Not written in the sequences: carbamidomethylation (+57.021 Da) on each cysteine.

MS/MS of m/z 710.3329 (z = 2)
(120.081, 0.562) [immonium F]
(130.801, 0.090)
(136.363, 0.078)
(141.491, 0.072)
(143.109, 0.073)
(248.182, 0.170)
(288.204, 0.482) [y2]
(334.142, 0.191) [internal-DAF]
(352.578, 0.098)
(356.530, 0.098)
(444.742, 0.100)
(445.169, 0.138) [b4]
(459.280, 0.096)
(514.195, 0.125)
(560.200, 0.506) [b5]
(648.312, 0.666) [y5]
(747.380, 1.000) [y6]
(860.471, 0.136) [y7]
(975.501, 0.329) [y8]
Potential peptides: {"[Gln->pyro-Glu]-QDAFDIVMNDIR": "90%"}
Modifications: cyclisation to pyroglutamate on the N-terminus | Explained intensity: 80% | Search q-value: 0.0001 | Protein: Nicotinamide riboside kinase 2 (LOC113499192, A0A7E5W418) | Species: Trichoplusia ni | Measured neutral mass: 1418.651 Da | Residues whose order the peaks leave open: Q1-F4, M8-D10, I11-R12

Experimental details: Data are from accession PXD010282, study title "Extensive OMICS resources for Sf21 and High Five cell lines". Species listed for the study: Spodoptera frugiperda and Trichoplusia ni. Sample conditions: strain: High Five; material: cells; extract: tryptic peptides, high pH reversed-phase prefractionated; method: MaxQuant Andromeda peak list, HCD FTMS. Proteins were proteolysed with trypsin. These are deconvoluted peaks, so an ion of higher charge, the precursor included, can appear at its 1+ m/z.